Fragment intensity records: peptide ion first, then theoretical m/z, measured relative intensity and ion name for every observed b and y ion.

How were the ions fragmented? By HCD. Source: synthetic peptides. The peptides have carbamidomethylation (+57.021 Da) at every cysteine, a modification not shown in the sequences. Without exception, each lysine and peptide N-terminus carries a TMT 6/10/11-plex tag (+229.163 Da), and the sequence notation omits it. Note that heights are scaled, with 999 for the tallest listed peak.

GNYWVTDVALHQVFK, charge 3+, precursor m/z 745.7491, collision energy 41
262.176 : 20 = y2(2+)
287.192 : 80 = b1
375.739 : 10 = y4(2+)
376.276 : 799 = y1
401.235 : 220 = b2
444.269 : 160 = y5(2+)
523.344 : 999 = y2
564.298 : 779 = b3
622.413 : 829 = y3
743.388 : 30 = b11(2+)
750.377 : 709 = b4
807.417 : 20 = b12(2+)
849.446 : 400 = b5
887.530 : 210 = y5
950.493 : 80 = b6
1000.614 : 30 = y6
1065.520 : 799 = b7
1071.651 : 30 = y7
1164.589 : 220 = b8
1235.626 : 250 = b9
1348.710 : 60 = b10

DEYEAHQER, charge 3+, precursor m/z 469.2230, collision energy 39
175.119 : 420 = y1
285.143 : 559 = y4(2+)
304.162 : 200 = y2
320.662 : 180 = y5(2+)
345.197 : 649 = b1
432.220 : 799 = y3
466.715 : 30 = y7(2+)
474.240 : 999 = b2
487.724 : 40 = b6(2+)
551.754 : 20 = b7(2+)
569.279 : 549 = y4
637.303 : 579 = b3
640.316 : 400 = y5
766.346 : 549 = b4
769.359 : 120 = y6
837.383 : 240 = b5
932.422 : 60 = y7
1061.465 : 10 = y8

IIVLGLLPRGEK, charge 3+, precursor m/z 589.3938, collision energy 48
343.254 : 999 = b1
376.276 : 390 = y1
408.250 : 130 = y5(2+)
456.338 : 789 = b2
464.793 : 30 = y6(2+)
505.318 : 90 = y2
521.335 : 20 = y7(2+)
549.845 : 40 = y8(2+)
555.407 : 759 = b3
562.340 : 420 = y3
606.387 : 120 = y9(2+)
655.922 : 90 = y10(2+)
668.491 : 240 = b4
712.464 : 170 = y11(2+)
725.512 : 749 = b5
815.494 : 80 = y5
838.596 : 140 = b6
928.578 : 30 = y6
951.680 : 30 = b7
1098.683 : 100 = y8
1211.767 : 90 = y9
1310.836 : 40 = y10
1423.920 : 20 = y11

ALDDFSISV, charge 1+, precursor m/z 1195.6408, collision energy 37
205.118 : 20 = y2
301.207 : 450 = b1
414.291 : 180 = b2
529.318 : 440 = b3
644.345 : 999 = b4
791.414 : 230 = b5
878.446 : 300 = b6
991.530 : 40 = b7
1078.562 : 20 = b8

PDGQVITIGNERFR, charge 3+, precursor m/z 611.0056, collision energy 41
175.119 : 320 = y1
239.648 : 130 = y3(2+)
304.169 : 30 = y4(2+)
322.187 : 130 = y2
361.191 : 20 = y5(2+)
389.701 : 30 = y6(2+)
442.250 : 290 = b2
446.243 : 60 = y7(2+)
478.288 : 60 = y3
496.767 : 60 = y8(2+)
499.271 : 150 = b3
553.309 : 50 = y9(2+)
602.844 : 30 = y10(2+)
607.331 : 20 = y4
627.330 : 999 = b4
666.873 : 10 = y11(2+)
695.383 : 240 = y12(2+)
721.374 : 20 = y5
726.398 : 519 = b5
752.897 : 20 = y13(2+)
755.415 : 30 = b12(2+)
778.395 : 130 = y6
839.482 : 120 = b6
891.480 : 50 = y7
940.530 : 40 = b7
992.527 : 90 = y8
1105.611 : 30 = y9

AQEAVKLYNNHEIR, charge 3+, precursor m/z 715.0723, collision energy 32
175.119 : 666 = y1
288.203 : 999 = y2
301.207 : 212 = b1
429.266 : 61 = b2
543.340 : 363 = b6(2+)
554.305 : 61 = y4
558.308 : 151 = b3
599.882 : 303 = b7(2+)
629.346 : 91 = b4
668.347 : 121 = y5
681.413 : 182 = b8(2+)
708.401 : 151 = y9(2+)
728.414 : 121 = b5
738.435 : 182 = b9(2+)
757.936 : 61 = y10(2+)
782.390 : 91 = y6
793.454 : 242 = y11(2+)
795.456 : 212 = b10(2+)
857.976 : 121 = y12(2+)
863.986 : 182 = b11(2+)
922.005 : 182 = y13(2+)
928.507 : 696 = b12(2+)
945.454 : 61 = y7
985.049 : 272 = b13(2+)
1058.538 : 121 = y8

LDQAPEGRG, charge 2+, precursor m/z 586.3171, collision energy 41
232.140 : 90 = y2
289.162 : 609 = y3
343.254 : 190 = b1
458.281 : 859 = b2
515.257 : 260 = y5
548.801 : 30 = b8(2+)
657.377 : 689 = b4
714.353 : 999 = y7
754.430 : 40 = b5
829.380 : 290 = y8
883.472 : 170 = b6
940.494 : 60 = b7

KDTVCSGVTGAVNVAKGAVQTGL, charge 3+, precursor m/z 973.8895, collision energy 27
189.123 : 64 = y2
290.171 : 115 = y3
351.731 : 166 = b2(2+)
402.255 : 38 = b3(2+)
418.230 : 218 = y4
451.789 : 77 = b4(2+)
517.298 : 90 = y5
531.805 : 77 = b5(2+)
575.321 : 77 = b6(2+)
586.864 : 26 = y10(2+)
587.428 : 38 = b1
603.831 : 179 = b7(2+)
643.885 : 64 = y11(2+)
645.357 : 102 = y7
653.365 : 589 = b8(2+)
693.419 : 51 = y12(2+)
702.455 : 51 = b2
703.889 : 512 = b9(2+)
732.400 : 448 = b10(2+)
767.919 : 999 = b11(2+)
807.972 : 51 = y15(2+)
817.453 : 935 = b12(2+)
874.474 : 666 = b13(2+)
924.008 : 679 = b14(2+)
959.527 : 295 = b15(2+)
1002.615 : 256 = y8
1073.652 : 461 = y9
1138.156 : 435 = b16(2+)
1149.634 : 26 = b6
1166.667 : 102 = b17(2+)
1172.720 : 115 = y10
1202.185 : 269 = b18(2+)
1206.655 : 51 = b7
1251.719 : 371 = b19(2+)
1286.763 : 295 = y11
1305.724 : 115 = b8
1315.749 : 102 = b20(2+)
1385.831 : 90 = y12
1406.771 : 51 = b9
1456.869 : 26 = y13
1513.890 : 64 = y14
1534.830 : 38 = b11
1614.938 : 38 = y15
1633.898 : 26 = b12

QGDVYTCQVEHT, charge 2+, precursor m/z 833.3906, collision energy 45
257.124 : 150 = y2
358.229 : 160 = b1
386.167 : 10 = y3
415.250 : 50 = b2
530.277 : 999 = b3
629.346 : 460 = b4
792.409 : 230 = b5
893.457 : 80 = b6
1053.487 : 30 = b7
1181.546 : 20 = b8